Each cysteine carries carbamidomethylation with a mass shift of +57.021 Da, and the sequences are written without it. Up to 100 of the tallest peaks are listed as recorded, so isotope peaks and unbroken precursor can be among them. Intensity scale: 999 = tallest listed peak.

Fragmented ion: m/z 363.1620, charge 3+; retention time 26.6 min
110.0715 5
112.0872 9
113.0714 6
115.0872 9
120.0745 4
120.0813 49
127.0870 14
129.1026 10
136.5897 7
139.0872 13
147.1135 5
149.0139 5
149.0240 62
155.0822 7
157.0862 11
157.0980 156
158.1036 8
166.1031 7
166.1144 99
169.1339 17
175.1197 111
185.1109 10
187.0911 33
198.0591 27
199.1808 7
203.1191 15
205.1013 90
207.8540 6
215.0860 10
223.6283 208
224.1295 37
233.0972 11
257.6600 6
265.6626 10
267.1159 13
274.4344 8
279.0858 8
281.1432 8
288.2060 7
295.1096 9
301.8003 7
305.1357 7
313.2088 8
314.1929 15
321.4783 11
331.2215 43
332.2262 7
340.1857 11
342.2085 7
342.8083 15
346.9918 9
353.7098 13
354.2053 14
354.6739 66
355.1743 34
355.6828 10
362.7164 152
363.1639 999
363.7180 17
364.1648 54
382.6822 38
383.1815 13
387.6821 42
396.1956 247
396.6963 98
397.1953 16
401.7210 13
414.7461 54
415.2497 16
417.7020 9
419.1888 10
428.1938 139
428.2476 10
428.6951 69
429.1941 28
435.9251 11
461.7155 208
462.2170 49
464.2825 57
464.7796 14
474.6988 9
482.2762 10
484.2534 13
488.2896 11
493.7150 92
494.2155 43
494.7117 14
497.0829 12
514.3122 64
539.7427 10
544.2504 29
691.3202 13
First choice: TMM[Oxidation]FDDRR, 99%
Monoisotopic mass: 1086.4586 Da
Taxon: Homo sapiens
Measured neutral mass: 1086.464 Da
Residues the ladder does not order: none
Interpreted peaks: 175.1197 -> y1; 331.2215 -> y2; 166.1144 -> y2++; 223.6283 -> y3++; 281.1432 -> y4++; 354.6739 -> y5++; 428.1938 -> y6++; 493.7150 -> y7++; 233.0972 -> b2; 313.2088 -> y2-H2O; 314.1929 -> y2-NH3; 544.2504 -> y4-NH3; 691.3202 -> y5-NH3; 396.1956 -> y6-CH4SO++; 419.1888 -> y6-H2O++; 461.7155 -> y7-CH4SO++; 215.0860 -> b2-H2O; 205.1013 -> a2; 363.1639 -> precursor+++; 279.0858 -> internal MM[Oxidation]; 112.0872 -> imm R-NH3; 120.0813 -> imm F; 224.1295 -> y3++ M+1; 332.2262 -> y2 M+1; 355.1743 -> y5++ M+1; 396.6963 -> y6-CH4SO++ M+1; 397.1953 -> y6-CH4SO++ M+2; 428.6951 -> y6++ M+1; 429.1941 -> y6++ M+2; 462.2170 -> y7-CH4SO++ M+1; 494.2155 -> y7++ M+1

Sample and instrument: The material is from Homo sapiens. The fragments were produced by HCD.